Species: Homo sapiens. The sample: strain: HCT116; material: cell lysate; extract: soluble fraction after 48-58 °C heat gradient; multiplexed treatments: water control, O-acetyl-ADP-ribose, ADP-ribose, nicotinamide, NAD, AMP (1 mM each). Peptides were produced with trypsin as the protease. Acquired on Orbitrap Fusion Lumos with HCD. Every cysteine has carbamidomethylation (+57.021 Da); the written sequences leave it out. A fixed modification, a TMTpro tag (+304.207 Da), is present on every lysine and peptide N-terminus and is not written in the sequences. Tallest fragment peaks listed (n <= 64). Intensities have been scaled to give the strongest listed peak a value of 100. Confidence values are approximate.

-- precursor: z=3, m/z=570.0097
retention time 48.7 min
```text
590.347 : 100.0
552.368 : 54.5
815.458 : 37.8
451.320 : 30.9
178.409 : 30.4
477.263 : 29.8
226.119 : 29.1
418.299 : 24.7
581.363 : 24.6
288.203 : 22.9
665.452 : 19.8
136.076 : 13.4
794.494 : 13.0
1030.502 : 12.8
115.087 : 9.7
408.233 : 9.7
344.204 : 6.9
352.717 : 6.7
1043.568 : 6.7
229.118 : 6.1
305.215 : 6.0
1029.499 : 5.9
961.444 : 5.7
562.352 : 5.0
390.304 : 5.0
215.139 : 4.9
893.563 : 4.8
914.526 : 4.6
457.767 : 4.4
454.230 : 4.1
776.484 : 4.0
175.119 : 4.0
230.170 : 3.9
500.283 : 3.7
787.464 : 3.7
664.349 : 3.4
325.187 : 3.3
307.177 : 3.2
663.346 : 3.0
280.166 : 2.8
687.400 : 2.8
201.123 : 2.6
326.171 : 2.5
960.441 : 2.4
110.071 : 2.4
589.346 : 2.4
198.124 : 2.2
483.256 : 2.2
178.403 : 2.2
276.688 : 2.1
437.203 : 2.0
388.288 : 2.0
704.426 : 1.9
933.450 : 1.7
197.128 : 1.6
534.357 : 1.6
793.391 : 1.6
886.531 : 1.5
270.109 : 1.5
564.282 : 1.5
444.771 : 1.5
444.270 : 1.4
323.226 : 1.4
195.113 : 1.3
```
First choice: GDLPQVEITK, probability 99%
PTMs: only the fixed ones; Error: +0.5 ppm; Explained intensity: 62%; Bond coverage: 8 of 9; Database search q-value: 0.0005; Protein match: Rho guanine nucleotide exchange factor 16 (ARHGEF16, Q5VV41); Location: 629-638; Protein's organism: Homo sapiens; Precursor neutral mass: 1707.007 Da; Residues the ladder does not order: G1-D2
Labelled peaks:
197.128: int. IT-18
198.124: int. PQ-28
201.123: int. DL-28
215.139: int. IT
226.119: int. PQ
229.118: int. DL
276.688: y2(2+)
305.215: tag ion
325.187: int. PQV
326.171: int. DLP
451.320: y1
454.230: int. DLPQ
477.263: b2
534.357: y2-18
552.368: y2
562.352: a3
590.347: b3
665.452: y3
687.400: b4
776.484: y4-18
787.464: a5
794.494: y4
815.458: b5
886.531: a6
893.563: y5
914.526: b6
1043.568: b7